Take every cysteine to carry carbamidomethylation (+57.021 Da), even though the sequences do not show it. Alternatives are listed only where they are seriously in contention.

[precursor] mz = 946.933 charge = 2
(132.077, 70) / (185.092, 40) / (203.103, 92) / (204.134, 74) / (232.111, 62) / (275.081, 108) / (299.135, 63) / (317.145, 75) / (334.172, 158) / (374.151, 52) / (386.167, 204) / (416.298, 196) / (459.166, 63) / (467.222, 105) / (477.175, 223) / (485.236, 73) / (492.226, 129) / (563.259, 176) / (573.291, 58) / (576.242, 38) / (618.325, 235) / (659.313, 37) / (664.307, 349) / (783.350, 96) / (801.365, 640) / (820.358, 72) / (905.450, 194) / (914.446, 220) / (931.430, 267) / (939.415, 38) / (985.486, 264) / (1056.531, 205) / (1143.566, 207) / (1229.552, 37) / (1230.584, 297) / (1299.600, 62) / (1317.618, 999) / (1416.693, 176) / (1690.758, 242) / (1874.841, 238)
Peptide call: TTNCVSSSAAIHTACQGK
Reliability: 0.99
PTMs: only the fixed ones
Calculated monoisotopic mass: 1891.8516 Da
Explained intensity: 72%
Cleavages seen: 14 of 17
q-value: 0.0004
Fragment matches:
(132.077, 70) (?) / (185.092, 40) (b2-H2O) / (203.103, 92) (b2) / (204.134, 74) (y2) / (232.111, 62) (?) / (275.081, 108) (int(NC)) / (299.135, 63) (b3-H2O) / (317.145, 75) (b3) / (334.172, 158) (?) / (374.151, 52) (int(NCV)) / (386.167, 204) (?) / (416.298, 196) (?) / (459.166, 63) (b4-H2O) / (467.222, 105) (?) / (477.175, 223) (b4) / (485.236, 73) (?) / (492.226, 129) (y4) / (563.259, 176) (y5) / (573.291, 58) (?) / (576.242, 38) (b5) / (618.325, 235) (?) / (659.313, 37) (y13^2) / (664.307, 349) (y6) / (783.350, 96) (y7-H2O) / (801.365, 640) (y7) / (820.358, 72) (?) / (905.450, 194) (?) / (914.446, 220) (y8) / (931.430, 267) (?) / (939.415, 38) (?) / (985.486, 264) (y9) / (1056.531, 205) (y10) / (1143.566, 207) (y11) / (1229.552, 37) (b12) / (1230.584, 297) (y12) / (1299.600, 62) (y13-H2O) / (1317.618, 999) (y13) / (1416.693, 176) (y14) / (1690.758, 242) (y16) / (1874.841, 238) (?)

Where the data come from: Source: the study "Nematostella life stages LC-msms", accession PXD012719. Origin (species): Nematostella vectensis. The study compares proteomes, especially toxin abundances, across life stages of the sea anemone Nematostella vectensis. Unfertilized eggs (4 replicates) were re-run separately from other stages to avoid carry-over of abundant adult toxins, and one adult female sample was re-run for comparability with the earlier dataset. Eggs dejellied with cysteine; lysis in 8 M urea/ammonium bicarbonate, DTT/iodoacetamide, trypsin digestion, C18 StageTip desalting; nanoUHPLC 180-min gradient on 50 cm PepMap C18, Q Exactive Plus, data-dependent top-15 HCD. Proteolytic enzyme: trypsin. Fragments with a clear isotope pattern were recalculated as singly charged ions.